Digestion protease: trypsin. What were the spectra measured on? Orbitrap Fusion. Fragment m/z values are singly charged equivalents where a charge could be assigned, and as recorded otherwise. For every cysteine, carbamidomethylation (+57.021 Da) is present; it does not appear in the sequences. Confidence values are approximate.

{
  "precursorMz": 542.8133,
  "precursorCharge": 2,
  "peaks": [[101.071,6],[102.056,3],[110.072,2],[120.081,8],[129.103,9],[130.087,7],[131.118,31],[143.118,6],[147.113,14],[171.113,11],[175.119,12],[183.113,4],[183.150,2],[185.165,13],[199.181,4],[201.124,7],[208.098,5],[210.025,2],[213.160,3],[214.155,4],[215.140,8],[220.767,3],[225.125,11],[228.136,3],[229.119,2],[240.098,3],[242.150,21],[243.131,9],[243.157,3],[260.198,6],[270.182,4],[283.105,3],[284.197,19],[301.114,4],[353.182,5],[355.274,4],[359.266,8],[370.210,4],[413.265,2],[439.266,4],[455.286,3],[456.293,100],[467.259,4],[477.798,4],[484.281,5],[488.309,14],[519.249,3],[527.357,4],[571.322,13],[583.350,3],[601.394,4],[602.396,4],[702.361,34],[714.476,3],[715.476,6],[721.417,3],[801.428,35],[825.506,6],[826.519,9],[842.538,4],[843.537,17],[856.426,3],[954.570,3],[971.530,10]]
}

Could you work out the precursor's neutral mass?
1083.612 Da, the result of (m/z minus 1.00728) times 2.

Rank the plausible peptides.
LGIVMDPIAR (0.99)

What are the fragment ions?
143.118 a2 | 171.113 b2 | 175.119 y1 | 185.165 int IV-CO | 213.160 int IV | 270.182 int GIV | 284.197 b3 | 439.266 y4-NH3 | 456.293 y4 | 571.322 y5 | 702.361 y6 | 801.428 y7 | 971.530 y9